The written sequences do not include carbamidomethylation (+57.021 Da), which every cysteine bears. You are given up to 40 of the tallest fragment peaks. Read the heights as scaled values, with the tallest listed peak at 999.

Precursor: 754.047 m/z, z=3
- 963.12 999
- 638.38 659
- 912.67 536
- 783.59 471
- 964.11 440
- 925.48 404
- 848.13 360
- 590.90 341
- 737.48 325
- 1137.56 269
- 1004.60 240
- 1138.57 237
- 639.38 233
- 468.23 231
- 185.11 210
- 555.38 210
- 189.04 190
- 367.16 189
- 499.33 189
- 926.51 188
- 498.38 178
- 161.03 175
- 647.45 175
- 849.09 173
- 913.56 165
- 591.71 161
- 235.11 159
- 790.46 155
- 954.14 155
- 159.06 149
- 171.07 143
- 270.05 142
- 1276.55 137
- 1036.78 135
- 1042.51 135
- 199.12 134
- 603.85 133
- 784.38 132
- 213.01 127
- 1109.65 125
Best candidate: TSM(ox)TEEYR(+10)VPDGMVGLIIGR(+10) 99%
Modified residues: oxidation on M3, a heavy SILAC label on R8 and a heavy SILAC label on R20
Molecular formula: C83[13C]12H158N18[15N]8O32S2
Theoretical neutral mass: 2259.1142 Da
Explained intensity: 60%
Taxon: Homo sapiens
Precursor neutral mass: 2259.119 Da
Stretches of unproven order: T1-S2, Y7-V9, P10-D11, G12-M13, G15-L16, I17-G19
Fragment ions: 161.03 a2, 171.07 b2-H2O, 185.11 y1, 189.04 b2, 235.11 y4++, 468.23 y4, 638.38 y6, 639.38 y6 isotope, 737.48 y7, 783.59 y14++, 848.13 y15++, 912.67 y16++, 925.48 y9, 926.51 y9 isotope, 963.12 y17++, 1036.78 y18++, 1137.56 y11, 1138.57 y11 isotope

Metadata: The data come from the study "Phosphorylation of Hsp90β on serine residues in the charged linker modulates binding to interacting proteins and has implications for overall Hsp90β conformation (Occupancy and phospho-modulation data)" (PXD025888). Sample source (organism): Homo sapiens. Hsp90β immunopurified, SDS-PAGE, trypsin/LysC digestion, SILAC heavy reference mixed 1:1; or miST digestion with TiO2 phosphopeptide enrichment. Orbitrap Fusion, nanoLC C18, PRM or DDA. Mass spectrometer used: Orbitrap Fusion. MS2 resolution: low (0.5 m/z tolerance).